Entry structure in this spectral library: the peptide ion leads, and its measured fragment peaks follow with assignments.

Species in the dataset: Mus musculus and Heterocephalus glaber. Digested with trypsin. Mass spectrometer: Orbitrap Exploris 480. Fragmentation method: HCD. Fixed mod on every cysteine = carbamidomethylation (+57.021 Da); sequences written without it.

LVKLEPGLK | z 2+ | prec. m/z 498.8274
1) 414.27 <1.00> (y4)
2) 784.49 <0.95> (y7)
3) 129.10 <0.65> (y1-H2O)
4) 185.17 <0.62> (a2)
5) 656.40 <0.58> (y6)
6) 392.75 <0.47> (y7++)
7) 384.24 <0.24> (y7-NH3++)
8) 147.11 <0.18> (y1)
9) 525.30 <0.17> (y5-H2O)
10) 543.32 <0.17> (y5)
11) 227.95 <0.17>
12) 442.28 <0.17> (y8++)
13) 883.56 <0.13> (y8)
14) 213.16 <0.12> (b2)
15) 665.31 <0.11>
16) 638.39 <0.11> (y6-H2O)
17) 130.09 <0.10> (y1-NH3)
18) 268.17 <0.07> (int. PGL)
19) 583.38 <0.06> (b5)
20) 737.46 <0.06>
21) 849.43 <0.06>
22) 228.17 <0.06> (int. VK)
23) 371.23 <0.05> (int. KLE)
24) 766.48 <0.05> (y7-H2O)
25) 778.39 <0.05>
26) 454.34 <0.05> (b4)
27) 260.20 <0.05> (y2)
28) 173.13 <0.05>
29) 821.44 <0.04>
30) 396.26 <0.04> (y4-H2O)
31) 317.22 <0.04> (y3)
32) 750.40 <0.04>
33) 795.39 <0.04>
34) 155.08 <0.03> (int. PG)
35) 637.31 <0.03>
36) 510.29 <0.03>
37) 218.15 <0.03>
38) 779.41 <0.03>
39) 353.22 <0.02> (int. KLE-H2O)
40) 785.68 <0.02>
41) 738.46 <0.02>
42) 620.38 <0.02>
43) 652.35 <0.02>
44) 767.47 <0.02> (y7-NH3)
45) 341.26 <0.02> (b3)
46) 436.32 <0.02> (b4-H2O)
47) 536.27 <0.02>
48) 197.17 <0.02>
49) 227.92 <0.02>
50) 470.30 <0.02> (int. VKLE)
51) 242.19 <0.02> (y2-H2O)
52) 351.20 <0.02>
53) 286.12 <0.02>
54) 719.45 <0.02> (b7-H2O)
55) 120.08 <0.02>
56) 399.22 <0.02>
57) 610.40 <0.02>
58) 110.07 <0.02>
59) 369.25 <0.02>
60) 136.08 <0.01>
61) 175.12 <0.01>
62) 325.23 <0.01>
63) 331.23 <0.01>
64) 508.29 <0.01>
65) 414.35 <0.01>
66) 354.20 <0.01>
67) 690.88 <0.01>
68) 129.09 <0.01>
Posterior probability: 99%

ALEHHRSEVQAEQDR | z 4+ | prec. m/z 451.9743
1) 227.94 <1.00>
2) 480.74 <0.96> (b8++)
3) 418.20 <0.72> (y3)
4) 530.27 <0.51> (b9++)
5) 594.30 <0.50> (b10++)
6) 538.78 <0.40>
7) 547.24 <0.30> (y4)
8) 529.24 <0.30> (y4-H2O)
9) 401.18 <0.24> (y3-NH3)
10) 618.28 <0.24> (y5)
11) 290.15 <0.21> (y2)
12) 466.74 <0.19>
13) 516.28 <0.19>
14) 175.12 <0.17> (y1)
15) 157.13 <0.13> (a2)
16) 314.48 <0.12>
17) 1273.13 <0.11>
18) 374.20 <0.11>
19) 135.67 <0.10>
20) 206.10 <0.10>
Posterior probability: 99%

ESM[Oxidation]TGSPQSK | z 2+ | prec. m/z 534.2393
1) 227.94 <1.00>
2) 816.40 <0.82>
3) 704.36 <0.69> (y7)
4) 110.07 <0.68>
5) 459.26 <0.59> (y4)
6) 603.31 <0.53> (y6)
7) 929.48 <0.50>
8) 328.10 <0.38>
9) 223.16 <0.38>
10) 251.15 <0.28>
11) 234.15 <0.24> (y2)
12) 226.12 <0.23>
13) 686.35 <0.21> (y7-H2O)
14) 385.20 <0.21>
15) 799.38 <0.20>
16) 441.25 <0.17> (y4-H2O)
17) 361.20 <0.16>
18) 546.29 <0.16> (y5)
19) 689.34 <0.14>
20) 688.34 <0.13>
21) 402.06 <0.13>
22) 585.07 <0.12>
23) 196.12 <0.12>
24) 199.53 <0.12>
25) 584.94 <0.11>
26) 152.20 <0.11>
27) 151.06 <0.11>
Posterior probability: 99%

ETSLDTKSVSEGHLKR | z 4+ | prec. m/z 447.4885
1) 506.78 <1.00> (y9++)
2) 129.10 <0.92>
3) 227.96 <0.60>
4) 620.30 <0.58>
5) 227.93 <0.58>
6) 452.91 <0.57> (y12+++)
7) 826.46 <0.56> (y7)
8) 140.07 <0.56>
9) 173.13 <0.56> (int. SL-CO)
10) 679.37 <0.44> (y12++ M+1)
11) 413.73 <0.44> (y7++)
12) 519.62 <0.41> (y14+++)
13) 175.12 <0.41> (y1)
14) 583.29 <0.40>
15) 1012.56 <0.36> (y9)
16) 416.30 <0.36> (y3)
17) 678.86 <0.35> (y12++)
18) 519.96 <0.34>
19) 570.83 <0.33> (y10++)
20) 621.35 <0.32> (y11++)
21) 414.90 <0.29>
22) 305.69 <0.28> (y5++)
23) 110.07 <0.28> (imm. H)
24) 490.60 <0.28> (y13+++)
25) 185.09 <0.28>
26) 1013.55 <0.25>
27) 610.38 <0.24> (y5)
28) 497.77 <0.23> (y9-H2O++)
29) 159.11 <0.23>
30) 739.44 <0.22>
31) 406.70 <0.21>
32) 213.09 <0.20> (b2-H2O)
33) 463.27 <0.20> (y8++)
34) 136.08 <0.18>
35) 678.33 <0.18>
36) 189.09 <0.18> (int. TS)
37) 230.15 <0.17> (int. TK)
38) 621.85 <0.17>
39) 740.43 <0.15>
40) 203.10 <0.14> (a2)
41) 507.80 <0.14>
42) 201.12 <0.14> (int. SL)
43) 472.75 <0.13>
44) 735.41 <0.13> (y13++)
45) 229.97 <0.12>
46) 232.14 <0.12>
47) 171.08 <0.12> (int. TS-H2O)
48) 178.11 <0.11>
Posterior probability: 99%

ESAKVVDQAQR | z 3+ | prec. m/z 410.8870
1) 650.29 <1.00>
2) 143.12 <0.52>
3) 574.33 <0.45>
4) 227.96 <0.26>
5) 497.27 <0.25> (b5-H2O)
6) 129.10 <0.21>
7) 227.93 <0.21>
8) 175.12 <0.19> (y1)
9) 434.22 <0.18>
10) 171.11 <0.17>
11) 485.25 <0.16> (y4-NH3)
12) 649.35 <0.16>
13) 374.22 <0.16> (y3)
14) 272.17 <0.14>
15) 473.28 <0.14>
16) 720.39 <0.14>
17) 617.30 <0.12> (y5)
18) 502.27 <0.12> (y4)
19) 474.27 <0.11>
20) 557.30 <0.11>
21) 173.09 <0.10>
22) 303.18 <0.09> (y2)
23) 563.26 <0.09>
24) 648.35 <0.08>
25) 456.26 <0.08>
26) 398.21 <0.08> (b4-H2O)
27) 596.33 <0.08> (b6-H2O)
28) 621.30 <0.07>
29) 286.15 <0.07> (y2-NH3)
30) 379.71 <0.07>
31) 214.05 <0.07>
32) 815.43 <0.06> (y7)
33) 357.70 <0.06>
34) 200.14 <0.06>
35) 279.15 <0.06>
36) 335.15 <0.06>
37) 232.14 <0.06>
38) 711.36 <0.06> (b7-H2O)
39) 556.32 <0.05>
40) 716.37 <0.05> (y6)
41) 618.30 <0.05>
42) 479.27 <0.05>
43) 217.08 <0.05> (b2)
44) 534.31 <0.05>
45) 393.19 <0.04>
46) 530.29 <0.04>
47) 175.09 <0.04>
48) 311.15 <0.04>
49) 157.10 <0.04>
50) 151.06 <0.04>
Posterior probability: 99%